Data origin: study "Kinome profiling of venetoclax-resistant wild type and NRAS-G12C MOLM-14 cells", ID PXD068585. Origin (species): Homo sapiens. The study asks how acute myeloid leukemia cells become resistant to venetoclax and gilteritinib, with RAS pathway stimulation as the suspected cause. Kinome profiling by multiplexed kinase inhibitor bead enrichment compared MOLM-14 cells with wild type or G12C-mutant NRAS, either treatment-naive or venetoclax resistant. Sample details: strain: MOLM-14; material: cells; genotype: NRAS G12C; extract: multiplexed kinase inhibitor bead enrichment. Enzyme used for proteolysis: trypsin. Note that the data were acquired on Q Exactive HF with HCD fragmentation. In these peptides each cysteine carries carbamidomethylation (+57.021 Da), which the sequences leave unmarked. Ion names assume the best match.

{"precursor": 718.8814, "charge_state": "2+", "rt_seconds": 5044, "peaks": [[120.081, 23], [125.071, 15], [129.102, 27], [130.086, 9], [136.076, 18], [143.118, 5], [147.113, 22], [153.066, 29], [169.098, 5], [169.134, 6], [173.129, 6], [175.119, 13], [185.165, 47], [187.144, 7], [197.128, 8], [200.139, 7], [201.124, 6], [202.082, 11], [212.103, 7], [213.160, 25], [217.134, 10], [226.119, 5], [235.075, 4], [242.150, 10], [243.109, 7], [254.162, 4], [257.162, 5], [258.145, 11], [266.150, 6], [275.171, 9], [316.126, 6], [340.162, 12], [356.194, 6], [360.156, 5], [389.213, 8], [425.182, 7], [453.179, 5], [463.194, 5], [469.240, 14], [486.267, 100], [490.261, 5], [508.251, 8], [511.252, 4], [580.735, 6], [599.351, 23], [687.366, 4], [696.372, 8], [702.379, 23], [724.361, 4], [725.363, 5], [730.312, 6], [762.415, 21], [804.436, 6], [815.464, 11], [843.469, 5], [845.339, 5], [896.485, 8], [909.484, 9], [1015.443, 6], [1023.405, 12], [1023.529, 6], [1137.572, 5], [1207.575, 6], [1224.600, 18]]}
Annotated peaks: {"F immonium": 120.081, "y1-H2O": 129.102, "y1-NH3": 130.086, "Y immonium": 136.076, "y1": 147.113, "int(LS-CO)": 173.129, "a2": 185.165, "int(LS)": 201.124, "int(SN)": 202.082, "int(PN)": 212.103, "b2": 213.160, "int(NQ)": 243.109, "y2-H2O": 257.162, "y2-NH3": 258.145, "y2": 275.171, "int(SNN)": 316.126, "int(PNQ)": 340.162, "y3": 389.213, "int(NFY)": 425.182, "int(SNNF)": 463.194, "y4-NH3": 469.240, "y4": 486.267, "b5-NH3": 511.252, "y5": 599.351, "y6": 762.415, "y7": 909.484, "y8": 1023.529, "y9": 1137.572, "y10-NH3": 1207.575, "y10": 1224.600}
Peptide matches:
* VLSNNFYLPNQK (99%)
Mass error: +1.6 ppm
Share of listed intensity explained: 64%
Bond coverage: 10 of 11
Protein: Acyl-CoA dehydrogenase family member 10 (ACAD10, Q6JQN1)
Protein positions: 154-165
Organism: Homo sapiens
Precursor neutral mass: 1435.748 Da
Cleavage: one end was not made by the enzyme
Residues whose order the peaks leave open: V1-L2